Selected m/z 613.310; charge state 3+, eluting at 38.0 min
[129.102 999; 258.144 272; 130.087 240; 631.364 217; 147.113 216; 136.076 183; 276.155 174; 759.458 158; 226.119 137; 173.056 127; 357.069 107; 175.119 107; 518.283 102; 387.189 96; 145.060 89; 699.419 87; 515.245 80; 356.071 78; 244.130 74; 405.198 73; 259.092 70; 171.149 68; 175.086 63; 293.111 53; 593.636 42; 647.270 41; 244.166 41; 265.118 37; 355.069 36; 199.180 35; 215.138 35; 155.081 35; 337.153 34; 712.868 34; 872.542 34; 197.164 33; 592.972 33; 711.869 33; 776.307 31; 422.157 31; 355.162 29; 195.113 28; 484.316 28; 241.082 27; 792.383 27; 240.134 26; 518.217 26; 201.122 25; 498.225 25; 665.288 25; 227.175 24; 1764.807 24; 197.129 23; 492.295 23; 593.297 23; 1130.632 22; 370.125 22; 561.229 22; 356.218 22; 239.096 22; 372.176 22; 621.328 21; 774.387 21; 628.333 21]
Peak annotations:
147.11 y(1) +K
276.16 y(2) +E
405.20 y(3) +E
518.28 y(4) +L
631.36 y(5) +L
759.46 y(6) +K
872.54 y(7) +I
1130.63 y(9) +EE
711.87 y(11)(2+) +YE
173.06 b(1) +(+43.01)-E
129.10 y(1)-H2O
130.09 y(1)-NH3
258.14 y(2)-H2O
387.19 y(3)-H2O
492.30 y(8)-H2O(2+)
621.33 y(10)-H2O(2+)
561.23 b(4)-H2O
145.06 a(1)
199.18 internal LL-CO
227.18 internal LL
241.08 internal EE-H2O
244.13 internal DK
259.09 internal EE
265.12 internal YE-CO
293.11 internal YE
356.22 internal LLE
372.18 internal EEI
422.16 internal YEE
484.32 internal EIKL
136.08 imm. Y
Best candidate: (+43.01)-EDKYEEEIKLLEEK - 0.99
Theoretical neutral mass: 1836.8993 Da
Protein match: Tropomyosin beta chain (TPM2, P07951)
Residues: 218-231

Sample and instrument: The sample was taken from Homo sapiens. Recorded for this sample: material: lung tissue; clinical group: adjacent non-tumor lung; method: label-free LC-MS/MS, Q Exactive, basic reversed-phase fractionation; fraction: bRPLC fraction 09. The peptides result from digestion with trypsin. MS/MS fragmentation: HCD.